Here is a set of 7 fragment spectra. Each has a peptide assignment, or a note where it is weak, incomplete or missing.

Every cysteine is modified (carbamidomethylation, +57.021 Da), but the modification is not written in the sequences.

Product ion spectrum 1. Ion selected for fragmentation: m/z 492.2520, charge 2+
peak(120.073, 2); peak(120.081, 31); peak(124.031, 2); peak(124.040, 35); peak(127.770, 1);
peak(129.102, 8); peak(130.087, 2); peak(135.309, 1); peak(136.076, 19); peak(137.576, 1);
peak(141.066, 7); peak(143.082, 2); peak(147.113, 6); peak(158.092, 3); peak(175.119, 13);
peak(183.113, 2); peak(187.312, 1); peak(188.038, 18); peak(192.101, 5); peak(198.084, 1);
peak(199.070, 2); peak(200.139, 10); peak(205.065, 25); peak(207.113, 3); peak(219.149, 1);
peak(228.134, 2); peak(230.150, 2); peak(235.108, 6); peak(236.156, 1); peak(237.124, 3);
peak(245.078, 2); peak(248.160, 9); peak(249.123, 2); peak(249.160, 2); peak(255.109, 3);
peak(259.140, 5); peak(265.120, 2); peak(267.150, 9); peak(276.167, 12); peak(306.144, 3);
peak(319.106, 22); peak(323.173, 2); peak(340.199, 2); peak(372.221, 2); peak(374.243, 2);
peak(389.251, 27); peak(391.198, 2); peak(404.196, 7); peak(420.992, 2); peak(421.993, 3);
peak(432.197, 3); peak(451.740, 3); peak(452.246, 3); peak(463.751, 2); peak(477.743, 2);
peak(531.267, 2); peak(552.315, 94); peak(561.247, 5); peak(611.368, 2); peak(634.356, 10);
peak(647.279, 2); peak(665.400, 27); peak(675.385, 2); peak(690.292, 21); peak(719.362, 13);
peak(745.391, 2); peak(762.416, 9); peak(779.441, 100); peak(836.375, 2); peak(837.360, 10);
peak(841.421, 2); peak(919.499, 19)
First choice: GM[+15.9949]NIYLTR (confidence 99%)
Share of listed intensity explained: 58%; Order not shown by the fragments: G1-M2
Peak assignments: 136.076 imm Y, 141.066 b2-CH4SO, 158.092 y1-NH3, 175.119 y1, 200.139 internal NI-CO, 205.065 b2, 228.134 internal NI, 255.109 b3-CH4SO, 259.140 y2-NH3, 276.167 y2, 319.106 b3, 372.221 y3-NH3, 389.251 y3, 391.198 internal NIY, 552.315 y4, 665.400 y5, 745.391 b7-CH4SO, 762.416 y6-NH3, 779.441 y6

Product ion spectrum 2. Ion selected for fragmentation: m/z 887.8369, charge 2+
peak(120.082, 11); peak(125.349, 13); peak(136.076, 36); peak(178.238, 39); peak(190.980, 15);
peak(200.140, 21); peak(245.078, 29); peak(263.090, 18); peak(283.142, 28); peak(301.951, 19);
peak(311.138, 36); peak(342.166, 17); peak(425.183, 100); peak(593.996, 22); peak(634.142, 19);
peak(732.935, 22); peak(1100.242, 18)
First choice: YFNINADSDNEDNED (confidence 60%)
Peak assignments: 120.082 imm F, 136.076 imm Y, 245.078 y2-H2O, 263.090 y2, 283.142 a2, 311.138 b2, 425.183 b3

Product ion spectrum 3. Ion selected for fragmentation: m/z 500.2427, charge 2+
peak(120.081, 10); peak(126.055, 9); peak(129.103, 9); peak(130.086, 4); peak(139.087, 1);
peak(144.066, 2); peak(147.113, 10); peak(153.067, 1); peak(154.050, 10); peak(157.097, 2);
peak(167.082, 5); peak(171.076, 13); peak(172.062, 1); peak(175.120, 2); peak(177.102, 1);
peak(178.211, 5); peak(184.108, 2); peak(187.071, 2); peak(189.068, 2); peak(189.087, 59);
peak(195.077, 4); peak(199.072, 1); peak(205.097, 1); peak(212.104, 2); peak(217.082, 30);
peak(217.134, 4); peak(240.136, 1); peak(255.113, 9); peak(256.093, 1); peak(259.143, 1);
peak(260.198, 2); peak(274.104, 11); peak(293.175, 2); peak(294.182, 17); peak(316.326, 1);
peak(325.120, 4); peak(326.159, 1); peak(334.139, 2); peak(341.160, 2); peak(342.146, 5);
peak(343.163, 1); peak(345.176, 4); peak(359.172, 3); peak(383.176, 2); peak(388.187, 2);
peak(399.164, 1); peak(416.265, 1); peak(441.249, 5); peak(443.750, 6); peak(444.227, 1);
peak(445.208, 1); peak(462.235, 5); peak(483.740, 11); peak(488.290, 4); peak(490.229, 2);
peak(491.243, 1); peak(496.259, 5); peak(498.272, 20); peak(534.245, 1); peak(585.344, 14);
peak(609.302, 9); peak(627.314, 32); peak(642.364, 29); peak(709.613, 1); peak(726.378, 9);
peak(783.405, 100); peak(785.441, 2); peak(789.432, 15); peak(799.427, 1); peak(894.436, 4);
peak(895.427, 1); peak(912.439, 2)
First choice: SEGVEGFFK (confidence 99%)
Share of listed intensity explained: 63%; Order not shown by the fragments: none
Peak assignments: 120.081 imm F, 129.103 y1-H2O, 130.086 y1-NH3, 147.113 y1, 157.097 internal GV, 177.102 internal GF-CO, 187.071 internal EG, 189.087 a2, 199.072 b2-H2O, 205.097 internal GF, 217.082 b2, 256.093 b3-H2O, 274.104 b3, 294.182 y2, 334.139 internal EGF, 343.163 internal GVEG, 441.249 y3, 491.243 parent-H2O²⁺, 498.272 y4, 609.302 y5-H2O, 627.314 y5, 726.378 y6, 783.405 y7, 894.436 y8-H2O, 895.427 y8-NH3, 912.439 y8

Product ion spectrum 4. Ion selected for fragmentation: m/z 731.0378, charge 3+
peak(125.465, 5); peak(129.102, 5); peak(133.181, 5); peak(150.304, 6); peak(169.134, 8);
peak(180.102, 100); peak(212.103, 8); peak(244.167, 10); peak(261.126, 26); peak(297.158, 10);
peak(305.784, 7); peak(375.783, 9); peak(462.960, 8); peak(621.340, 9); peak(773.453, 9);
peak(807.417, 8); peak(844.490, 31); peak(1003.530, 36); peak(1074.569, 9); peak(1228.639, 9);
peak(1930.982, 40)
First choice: IM[+15.9949]PAQQTIAM[+15.9949]APVTHNPNPK (confidence 90%)
Share of listed intensity explained: 45%; Order not shown by the fragments: I1-M2, P3-M10, P12-V13, T14-N18, P19-K20
Peak assignments: 129.102 y1-H2O, 244.167 y2, 261.126 b2, 297.158 internal PAQ, 621.340 b6-CH4SO, 807.417 y7, 1003.530 y9, 1074.569 y10, 1228.639 y12-CH4SO, 1930.982 y18

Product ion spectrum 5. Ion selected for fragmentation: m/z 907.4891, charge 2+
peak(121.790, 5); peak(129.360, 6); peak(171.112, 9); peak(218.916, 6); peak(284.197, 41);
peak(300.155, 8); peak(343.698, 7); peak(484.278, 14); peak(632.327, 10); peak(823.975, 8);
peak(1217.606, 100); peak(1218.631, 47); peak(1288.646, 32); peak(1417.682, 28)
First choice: GLILEAPFNNLADEVAK (confidence 90%)
Share of listed intensity explained: 71%; Order not shown by the fragments: G1-L2, P7-L11, A12-K17
Peak assignments: 171.112 b2, 284.197 b3, 300.155 internal LAD, 632.327 y6, 1217.606 y11, 1288.646 y12, 1417.682 y13

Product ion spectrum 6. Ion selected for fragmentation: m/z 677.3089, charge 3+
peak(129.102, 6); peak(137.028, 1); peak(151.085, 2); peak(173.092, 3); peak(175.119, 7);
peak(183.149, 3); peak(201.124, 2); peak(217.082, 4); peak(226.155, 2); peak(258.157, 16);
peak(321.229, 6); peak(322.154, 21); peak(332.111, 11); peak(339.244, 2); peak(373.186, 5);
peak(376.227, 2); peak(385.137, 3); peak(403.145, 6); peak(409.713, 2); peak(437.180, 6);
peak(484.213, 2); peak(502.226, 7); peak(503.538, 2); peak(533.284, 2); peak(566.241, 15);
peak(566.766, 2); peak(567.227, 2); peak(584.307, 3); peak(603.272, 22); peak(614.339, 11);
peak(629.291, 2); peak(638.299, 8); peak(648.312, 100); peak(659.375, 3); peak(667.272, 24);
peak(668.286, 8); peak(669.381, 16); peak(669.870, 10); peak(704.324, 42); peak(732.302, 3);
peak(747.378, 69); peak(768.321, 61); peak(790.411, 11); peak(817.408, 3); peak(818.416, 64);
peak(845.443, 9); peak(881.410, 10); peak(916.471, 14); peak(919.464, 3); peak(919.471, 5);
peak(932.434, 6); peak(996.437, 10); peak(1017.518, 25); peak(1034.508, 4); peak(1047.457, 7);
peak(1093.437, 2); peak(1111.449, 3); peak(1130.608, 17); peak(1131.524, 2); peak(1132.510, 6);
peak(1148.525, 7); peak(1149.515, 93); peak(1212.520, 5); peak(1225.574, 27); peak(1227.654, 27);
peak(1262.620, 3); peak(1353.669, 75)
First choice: RFGTADVATDDLTTEDM[+15.9949]R (confidence 99%)
Share of listed intensity explained: 65%; Order not shown by the fragments: R1-A5, T14-E15
Peak assignments: 173.092 internal TA, 175.119 y1, 217.082 internal TD, 258.157 y2-CH4SO, 322.154 y2, 332.111 internal TDD, 373.186 y3-CH4SO, 403.145 internal ATDD, 409.713 b8²⁺, 437.180 y3, 502.226 y4-CH4SO, 533.284 b5, 603.272 y5-CH4SO, 648.312 b6, 667.272 y5, 704.324 y6-CH4SO, 747.378 b7, 768.321 y6, 817.408 y7-CH4SO, 818.416 b8, 881.410 y7, 919.464 b9, 932.434 y8-CH4SO, 996.437 y8, 1034.508 b10, 1047.457 y9-CH4SO, 1093.437 y9-H2O, 1111.449 y9, 1131.524 b11-H2O, 1132.510 b11-NH3, 1149.515 b11, 1212.520 y10, 1262.620 b12

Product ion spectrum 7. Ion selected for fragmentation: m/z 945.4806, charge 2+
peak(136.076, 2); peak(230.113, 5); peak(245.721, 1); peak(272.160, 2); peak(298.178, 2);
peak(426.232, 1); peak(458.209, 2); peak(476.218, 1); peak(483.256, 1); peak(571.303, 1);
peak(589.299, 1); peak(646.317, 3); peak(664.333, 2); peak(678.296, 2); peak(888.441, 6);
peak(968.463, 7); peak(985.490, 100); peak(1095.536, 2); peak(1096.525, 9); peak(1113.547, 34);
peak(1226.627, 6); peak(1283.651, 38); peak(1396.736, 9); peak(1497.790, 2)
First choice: SAAYTLGIQPPISCQQR (confidence 99%)
Share of listed intensity explained: 98%; Order not shown by the fragments: S1-A3, P11-I12, S13-R17
Peak assignments: 136.076 imm Y, 230.113 b3, 272.160 internal TLG, 298.178 internal PIS, 458.209 internal PISC, 476.218 b5-H2O, 589.299 b6-H2O, 646.317 b7-H2O, 664.333 b7, 678.296 y5, 888.441 y7, 968.463 y8-NH3, 985.490 y8, 1095.536 y9-H2O, 1096.525 y9-NH3, 1113.547 y9, 1226.627 y10, 1283.651 y11, 1396.736 y12, 1497.790 y13

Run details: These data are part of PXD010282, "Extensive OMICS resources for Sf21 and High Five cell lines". Species listed for the study: Spodoptera frugiperda and Trichoplusia ni. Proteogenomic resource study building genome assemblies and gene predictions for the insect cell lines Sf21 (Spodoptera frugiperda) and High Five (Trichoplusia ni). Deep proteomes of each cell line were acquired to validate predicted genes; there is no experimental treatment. Protease used: trypsin. Charge deconvolution was applied to those fragments whose charge was readable.